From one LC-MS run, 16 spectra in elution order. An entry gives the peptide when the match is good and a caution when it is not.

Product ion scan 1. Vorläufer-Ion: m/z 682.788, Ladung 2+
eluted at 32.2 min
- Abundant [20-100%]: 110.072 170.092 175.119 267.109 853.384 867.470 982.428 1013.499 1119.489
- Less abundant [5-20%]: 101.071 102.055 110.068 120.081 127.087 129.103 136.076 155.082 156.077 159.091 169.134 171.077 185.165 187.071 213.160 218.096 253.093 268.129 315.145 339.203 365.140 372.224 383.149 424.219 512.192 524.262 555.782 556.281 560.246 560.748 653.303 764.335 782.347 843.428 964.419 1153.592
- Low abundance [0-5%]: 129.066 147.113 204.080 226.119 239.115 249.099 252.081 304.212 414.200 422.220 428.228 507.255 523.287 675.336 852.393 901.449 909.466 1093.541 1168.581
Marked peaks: y1 +R = 175.119, y3 +WY = 524.262, y4 +E = 653.303, y5 +E = 782.347, y6 +A = 853.384, y7 +E = 982.428, y8 +H = 1119.489, y8++ = 560.246, b3 +NMH = 383.149, b4 +E = 512.192, y5-H2O = 764.335, y7-H2O = 964.419, b3-H2O = 365.140, a2 = 218.096, internal-HE-CO = 239.115, internal-HE-H2O = 249.099, internal-HE = 267.109, immonium E = 102.055, immonium H = 110.072, immonium Y = 136.076, immonium W = 159.091, y8++ isotope = 560.748
Plausible peptides:
#1 NMHEAEEWYR: 99%

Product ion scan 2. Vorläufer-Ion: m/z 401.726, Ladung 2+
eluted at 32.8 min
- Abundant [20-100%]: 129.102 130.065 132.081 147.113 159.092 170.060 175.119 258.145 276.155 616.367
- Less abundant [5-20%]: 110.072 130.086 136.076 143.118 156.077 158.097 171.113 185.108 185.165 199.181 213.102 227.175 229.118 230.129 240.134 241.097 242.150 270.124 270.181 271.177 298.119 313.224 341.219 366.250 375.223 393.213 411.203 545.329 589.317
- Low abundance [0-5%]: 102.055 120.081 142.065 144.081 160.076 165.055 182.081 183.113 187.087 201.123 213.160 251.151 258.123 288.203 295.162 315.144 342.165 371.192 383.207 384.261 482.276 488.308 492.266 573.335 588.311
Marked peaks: y1 +K = 147.113, y2 +E = 276.155, y3 +V = 375.223, y4 +L = 488.308, y5 +G = 545.329, y6 +A = 616.367, b2 +WA = 258.123, b3 +G = 315.144, y1-H2O = 129.102, y1-NH3 = 130.086, y2-H2O = 258.145, a2 = 230.129, parent-NH3++ = 393.213, internal-AGL = 242.150, internal-GLV = 270.181, internal-AGLV = 341.219, immonium E = 102.055, immonium W = 159.092
Plausible peptides:
#1 WAGLVEK: 99%

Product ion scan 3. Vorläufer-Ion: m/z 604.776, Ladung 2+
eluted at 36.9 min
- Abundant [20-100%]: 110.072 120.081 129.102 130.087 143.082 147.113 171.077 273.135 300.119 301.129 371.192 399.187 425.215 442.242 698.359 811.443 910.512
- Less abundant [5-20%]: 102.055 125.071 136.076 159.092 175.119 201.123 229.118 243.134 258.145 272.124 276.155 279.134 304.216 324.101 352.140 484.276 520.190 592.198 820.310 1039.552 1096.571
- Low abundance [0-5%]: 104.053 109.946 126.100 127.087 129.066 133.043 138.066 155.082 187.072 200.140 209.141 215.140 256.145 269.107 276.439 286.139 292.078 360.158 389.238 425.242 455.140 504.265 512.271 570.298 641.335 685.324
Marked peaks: y1 +K = 147.113, y2 +E = 276.155, y3 +I = 389.238, y4 +D = 504.265, b2 +HY = 301.129, b4 +C[Carbamidomethyl]M = 592.198, b6 +ID = 820.310, y1-H2O = 129.102, y1-NH3 = 130.087, y2-H2O = 258.145, a2 = 273.135, internal-MID = 360.158, internal-YC[Carbamidomethyl]M = 455.140, internal-C[Carbamidomethyl]MID = 520.190, immonium E = 102.055, immonium M = 104.053, immonium H = 110.072, immonium C(cam) = 133.043, immonium Y = 136.076
Plausible peptides:
#1 HYC[Carbamidomethyl]MIDIEK: 99%

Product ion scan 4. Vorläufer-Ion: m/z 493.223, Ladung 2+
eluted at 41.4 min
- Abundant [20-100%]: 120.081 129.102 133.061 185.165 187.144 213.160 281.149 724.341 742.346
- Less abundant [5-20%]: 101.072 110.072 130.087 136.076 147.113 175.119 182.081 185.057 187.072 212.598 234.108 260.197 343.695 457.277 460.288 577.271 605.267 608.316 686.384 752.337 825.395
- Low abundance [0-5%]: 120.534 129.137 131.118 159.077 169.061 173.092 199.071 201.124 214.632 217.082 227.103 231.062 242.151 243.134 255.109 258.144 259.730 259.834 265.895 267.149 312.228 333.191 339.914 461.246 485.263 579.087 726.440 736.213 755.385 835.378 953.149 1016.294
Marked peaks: y1 +R = 175.119, y3 +GT = 333.191, y4 +Q = 461.246, y5 +F = 608.316, y6 +F = 755.385, b2 +DD = 231.062, immonium Q = 101.072, immonium F = 120.081
Plausible peptides:
#1 DDFFQGTR: 80%

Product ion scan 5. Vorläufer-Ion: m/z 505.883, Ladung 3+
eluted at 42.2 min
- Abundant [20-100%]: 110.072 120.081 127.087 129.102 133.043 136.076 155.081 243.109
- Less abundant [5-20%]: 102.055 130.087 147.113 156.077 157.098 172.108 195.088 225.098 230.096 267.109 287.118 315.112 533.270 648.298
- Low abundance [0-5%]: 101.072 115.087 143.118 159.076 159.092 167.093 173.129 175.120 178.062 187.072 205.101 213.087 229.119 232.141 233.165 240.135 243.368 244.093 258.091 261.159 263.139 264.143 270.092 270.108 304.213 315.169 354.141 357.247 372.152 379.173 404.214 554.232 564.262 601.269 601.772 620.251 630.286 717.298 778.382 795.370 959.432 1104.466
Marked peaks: y2 +HS = 243.109, y3 +E = 372.152, y5 +YL = 648.298, y6 +F = 795.370, y9 +DGH = 1104.466, y10++ +P = 601.269, b2 +GP = 155.081, b3 +C[Carbamidomethyl] = 315.112, y2-H2O = 225.098, y3-H2O = 354.141, y5-H2O = 630.286, a2 = 127.087, a3 = 287.118, internal-GH-CO = 167.093, internal-GH = 195.088, internal-PD = 213.087, internal-PC[Carbamidomethyl]-CO = 230.096, internal-PC[Carbamidomethyl] = 258.091, internal-EH = 267.109, internal-PDG = 270.108, internal-PDGHF = 554.232, internal-PDGHFY = 717.298, immonium E = 102.055, immonium H = 110.072, immonium F = 120.081, immonium C(cam) = 133.043, immonium Y = 136.076, y10++ isotope = 601.772
Plausible peptides:
#1 GPC[Carbamidomethyl]PDGHFYLEHS: 99%

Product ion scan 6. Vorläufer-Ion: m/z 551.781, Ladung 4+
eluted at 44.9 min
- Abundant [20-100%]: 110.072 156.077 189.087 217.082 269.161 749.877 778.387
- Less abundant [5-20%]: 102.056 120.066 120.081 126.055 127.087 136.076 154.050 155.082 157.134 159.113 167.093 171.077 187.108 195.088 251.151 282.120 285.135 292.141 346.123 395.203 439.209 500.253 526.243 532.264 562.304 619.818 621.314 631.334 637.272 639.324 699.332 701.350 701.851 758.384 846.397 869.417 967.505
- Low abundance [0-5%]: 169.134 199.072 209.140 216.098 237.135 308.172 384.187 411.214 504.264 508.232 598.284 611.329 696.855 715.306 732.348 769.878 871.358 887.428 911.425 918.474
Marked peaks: y1 +H = 156.077, y2 +L = 269.161, y3 +D = 384.187, y5 +DV = 598.284, y6 +T = 699.332, y7 +F = 846.397, b2 +VS = 187.108, b6 = 631.334, b12++ = 611.329, y2-H2O = 251.151, y14-H2O++ = 778.387, b10-H2O++ = 504.264, a2 = 159.113, internal-GH-CO = 167.093, internal-TD-CO = 189.087, internal-GH = 195.088, internal-TD-H2O = 199.072, internal-HV-CO = 209.140, internal-TD = 217.082, internal-HV = 237.135, internal-SGH = 282.120, internal-HF = 285.135, internal-GHL = 308.172, internal-SGHL = 395.203, immonium H = 110.072, immonium F = 120.081
Plausible peptides:
#1 VSGHLHVGHTPVHFTDVDLH: 90%

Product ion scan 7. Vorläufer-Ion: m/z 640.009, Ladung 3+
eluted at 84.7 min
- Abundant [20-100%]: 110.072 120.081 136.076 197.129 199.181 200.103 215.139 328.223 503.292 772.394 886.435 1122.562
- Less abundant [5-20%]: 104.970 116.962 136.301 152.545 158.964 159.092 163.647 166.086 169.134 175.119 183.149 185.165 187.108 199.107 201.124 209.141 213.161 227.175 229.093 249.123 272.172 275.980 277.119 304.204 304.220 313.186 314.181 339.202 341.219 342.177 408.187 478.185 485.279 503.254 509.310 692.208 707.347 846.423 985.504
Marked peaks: y1 +R = 175.119, y5 = 503.292, y8 +PGD = 772.394, y9 +N = 886.435, y10 +V = 985.504, y11 +H = 1122.562, y17++ = 846.423, b2 +LI = 227.175, b4 +GG = 341.219, y5-H2O = 485.279, a2 = 199.181, internal-GGN = 229.093, internal-IGGN = 342.177, immonium H = 110.072
Plausible peptides:
#1 LIGGNIEVHVNPGDGTGLR: 90%

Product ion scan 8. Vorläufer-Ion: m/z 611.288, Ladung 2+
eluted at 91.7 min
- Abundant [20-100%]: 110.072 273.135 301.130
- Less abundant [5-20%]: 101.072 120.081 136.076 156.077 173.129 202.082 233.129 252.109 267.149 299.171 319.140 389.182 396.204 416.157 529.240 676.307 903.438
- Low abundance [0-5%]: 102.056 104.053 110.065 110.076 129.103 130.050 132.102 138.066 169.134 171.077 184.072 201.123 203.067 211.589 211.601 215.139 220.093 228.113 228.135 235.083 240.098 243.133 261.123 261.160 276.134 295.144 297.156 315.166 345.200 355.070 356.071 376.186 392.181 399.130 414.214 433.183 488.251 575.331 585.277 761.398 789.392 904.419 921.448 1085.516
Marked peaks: y2 +HY = 319.140, y3 +N = 433.183, y7 = 921.448, b2 +HY = 301.130, b3 +L = 414.214, b4 +D = 529.240, b5 +F = 676.307, b6 +I = 789.392, b7 +N = 903.438, y3-NH3 = 416.157, y7-NH3 = 904.419, b3-H2O = 396.204, a2 = 273.135, a6 = 761.398, internal-IN = 228.135, internal-NH = 252.109, internal-FI = 261.160, internal-LDF = 376.186, internal-YLD = 392.181, immonium H = 110.072, immonium F = 120.081, immonium Y = 136.076
Plausible peptides:
#1 HYLDFINHY: 99%

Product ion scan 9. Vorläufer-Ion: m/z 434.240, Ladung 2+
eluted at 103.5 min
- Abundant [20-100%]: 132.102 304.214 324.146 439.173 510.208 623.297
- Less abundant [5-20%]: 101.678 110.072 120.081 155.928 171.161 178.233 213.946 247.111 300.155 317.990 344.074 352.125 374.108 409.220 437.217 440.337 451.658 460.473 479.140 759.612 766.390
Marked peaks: y1 +L = 132.102, b2 +WH = 324.146, b3 +D = 439.173, b4 +A = 510.208, b5 +L = 623.297, internal-DAL = 300.155, internal-HDAL = 437.217, immonium H = 110.072
Plausible peptides:
#1 WHDALLL: 98%

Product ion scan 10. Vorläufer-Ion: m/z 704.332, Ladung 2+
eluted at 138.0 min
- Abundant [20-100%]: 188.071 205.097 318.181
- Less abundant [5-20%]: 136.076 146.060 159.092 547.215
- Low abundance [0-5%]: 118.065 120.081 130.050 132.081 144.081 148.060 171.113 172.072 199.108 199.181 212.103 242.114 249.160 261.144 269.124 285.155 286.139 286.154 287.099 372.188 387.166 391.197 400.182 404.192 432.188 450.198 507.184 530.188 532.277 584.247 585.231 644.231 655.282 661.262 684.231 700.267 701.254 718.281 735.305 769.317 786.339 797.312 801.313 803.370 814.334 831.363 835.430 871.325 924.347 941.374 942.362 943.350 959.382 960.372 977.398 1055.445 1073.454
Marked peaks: y1 +W = 205.097, y2 +I = 318.181, b10 = 977.398, b3-H2O = 242.114, b10-H2O = 959.382, b10-NH3 = 960.372, b11-NH3 = 1073.454, internal-PNG = 269.124, internal-NGI = 285.155, internal-STP = 286.139, internal-DNG = 287.099, internal-STPN = 400.182, internal-PNGY = 432.188, internal-PNGYD = 547.215, internal-PNGYDN = 661.262, immonium Y = 136.076, immonium W = 159.092
Plausible peptides:
#1 ASTPNGYDNGIIW: 75%

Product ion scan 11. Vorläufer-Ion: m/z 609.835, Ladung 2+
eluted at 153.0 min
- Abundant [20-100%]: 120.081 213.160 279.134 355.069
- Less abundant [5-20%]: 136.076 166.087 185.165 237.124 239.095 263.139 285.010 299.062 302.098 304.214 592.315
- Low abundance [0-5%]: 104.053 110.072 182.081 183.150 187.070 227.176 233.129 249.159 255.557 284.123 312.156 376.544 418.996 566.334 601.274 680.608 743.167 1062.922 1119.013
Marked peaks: y1 +Y = 182.081, y2 +P = 279.134, b2 +VL = 213.160, a2 = 185.165, internal-GE = 187.070, internal-LL = 227.176, internal-DGE = 302.098, immonium Y = 136.076
Plausible peptides:
#1 VLLLDGEVTPY: 40%

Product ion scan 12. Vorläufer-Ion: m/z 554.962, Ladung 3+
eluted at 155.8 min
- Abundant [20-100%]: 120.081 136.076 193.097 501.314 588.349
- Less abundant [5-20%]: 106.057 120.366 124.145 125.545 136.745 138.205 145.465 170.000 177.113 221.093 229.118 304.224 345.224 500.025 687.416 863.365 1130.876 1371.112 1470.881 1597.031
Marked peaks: y3 +VAR = 345.224, y5 +GV = 501.314, y6 +S = 588.349, y7 +V = 687.416, b2 +GY = 221.093, b8 = 863.365, a2 = 193.097, internal-LD = 229.118, immonium Y = 136.076
Plausible peptides:
#1 GYLDGEVELVSGVVAR: 90%

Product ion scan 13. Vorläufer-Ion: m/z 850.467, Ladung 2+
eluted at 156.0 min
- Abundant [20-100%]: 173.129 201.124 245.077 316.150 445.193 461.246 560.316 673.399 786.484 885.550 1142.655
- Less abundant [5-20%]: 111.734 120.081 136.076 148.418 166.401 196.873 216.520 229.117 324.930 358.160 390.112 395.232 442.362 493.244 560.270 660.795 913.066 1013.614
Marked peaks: y5 = 461.246, y6 +V = 560.316, y7 +L = 673.399, y8 +I = 786.484, y9 +V = 885.550, y10 +Q = 1013.614, y11 +E = 1142.655, b2 +SL = 201.124, b3 +D = 316.150, b4 +E = 445.193, a2 = 173.129, internal-LD = 229.117, internal-DE = 245.077, internal-LDE = 358.160
Plausible peptides:
#1 SLDEIEQVILVGGATR: 99%

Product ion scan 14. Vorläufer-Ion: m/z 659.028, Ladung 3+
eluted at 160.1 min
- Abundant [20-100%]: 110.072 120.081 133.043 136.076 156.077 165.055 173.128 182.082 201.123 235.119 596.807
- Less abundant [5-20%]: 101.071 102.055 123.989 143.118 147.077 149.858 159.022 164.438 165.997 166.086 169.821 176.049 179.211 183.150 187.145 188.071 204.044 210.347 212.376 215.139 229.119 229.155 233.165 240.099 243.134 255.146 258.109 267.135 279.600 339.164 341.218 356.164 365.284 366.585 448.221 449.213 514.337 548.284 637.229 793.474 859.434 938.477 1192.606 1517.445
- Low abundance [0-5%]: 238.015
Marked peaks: y1 +H = 156.077, y2 +V = 255.146, y7 = 859.434, y9++ +HV = 548.284, y10 +P = 1192.606, y10++ = 596.807, b2 +SL = 201.123, a2 = 173.128, internal-LE-CO = 215.139, internal-PH = 235.119, internal-EQ-H2O = 240.099, internal-LE = 243.134, internal-EQ = 258.109, internal-QVL = 341.218, internal-PHVD = 449.213, immonium Q = 101.071, immonium E = 102.055, immonium H = 110.072, immonium F = 120.081
Plausible peptides:
#1 SLEQVLLPHVDTFLQVH: 75%

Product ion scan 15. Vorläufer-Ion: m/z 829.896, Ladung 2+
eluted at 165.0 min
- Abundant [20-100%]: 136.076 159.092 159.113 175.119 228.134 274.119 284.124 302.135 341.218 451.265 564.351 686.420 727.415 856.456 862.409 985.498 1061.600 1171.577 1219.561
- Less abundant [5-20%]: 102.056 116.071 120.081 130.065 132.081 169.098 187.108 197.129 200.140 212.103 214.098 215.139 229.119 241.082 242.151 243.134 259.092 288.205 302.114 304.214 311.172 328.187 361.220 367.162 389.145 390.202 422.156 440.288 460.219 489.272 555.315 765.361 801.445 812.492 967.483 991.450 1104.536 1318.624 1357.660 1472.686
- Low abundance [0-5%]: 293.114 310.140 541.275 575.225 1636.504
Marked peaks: y1 +R = 175.119, y2 +L = 288.205, y3 +Y = 451.265, y4 +I = 564.351, y5 +Y = 727.415, y6 +E = 856.456, y7 +E = 985.498, y8 +W = 1171.577, y9 +W = 1357.660, y10 +D = 1472.686, b2 +VS = 187.108, b3 +D = 302.135, y7-H2O = 967.483, b2-H2O = 169.098, b3-H2O = 284.124, a2 = 159.113, internal-EE-H2O = 241.082, internal-EE = 259.092, internal-DW-CO = 274.119, internal-EY = 293.114, internal-DW = 302.114, internal-SDW = 389.145, internal-EEY = 422.156, internal-SDWW = 575.225, immonium E = 102.056, immonium Y = 136.076, immonium W = 159.092
Plausible peptides:
#1 VSDWWEEYIYLR: 99%

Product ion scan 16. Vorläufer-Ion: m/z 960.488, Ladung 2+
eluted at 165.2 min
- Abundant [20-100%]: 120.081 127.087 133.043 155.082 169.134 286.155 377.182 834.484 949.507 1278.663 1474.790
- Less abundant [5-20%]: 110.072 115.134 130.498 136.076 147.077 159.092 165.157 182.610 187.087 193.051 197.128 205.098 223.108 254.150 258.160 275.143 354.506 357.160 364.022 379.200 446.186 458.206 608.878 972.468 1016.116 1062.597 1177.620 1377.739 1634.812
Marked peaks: y7 = 834.484, y8 +D = 949.507, y9 +L = 1062.597, y10 +D = 1177.620, y11 +T = 1278.663, y12 +V = 1377.739, y13 +P = 1474.790, y14 +C[Carbamidomethyl] = 1634.812, b2 +VW = 286.155, b3 +C[Carbamidomethyl] = 446.186, a2 = 258.160, internal-PV-CO = 169.134, internal-PV = 197.128, internal-C[Carbamidomethyl]PV = 357.160, internal-C[Carbamidomethyl]PVT = 458.206, immonium F = 120.081, immonium C(cam) = 133.043, immonium W = 159.092
Plausible peptides:
#1 VWC[Carbamidomethyl]PVTDLDSIQFALR: 99%

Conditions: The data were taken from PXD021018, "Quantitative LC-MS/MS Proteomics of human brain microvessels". Species: Homo sapiens. Label-free quantitative proteomics of microvessels isolated from human brain samples to measure drug-metabolizing enzymes, transporters and other proteins for use in physiologically based pharmacokinetic models. The samples are individual donor brains. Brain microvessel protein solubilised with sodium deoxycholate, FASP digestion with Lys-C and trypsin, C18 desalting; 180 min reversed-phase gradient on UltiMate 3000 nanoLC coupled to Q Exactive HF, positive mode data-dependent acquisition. Experimental condition: material: brain microvessels; extract: tryptic peptides (FASP). Digestion was done with trypsin. The spectra come from Q Exactive HF, and fragmentation was by HCD.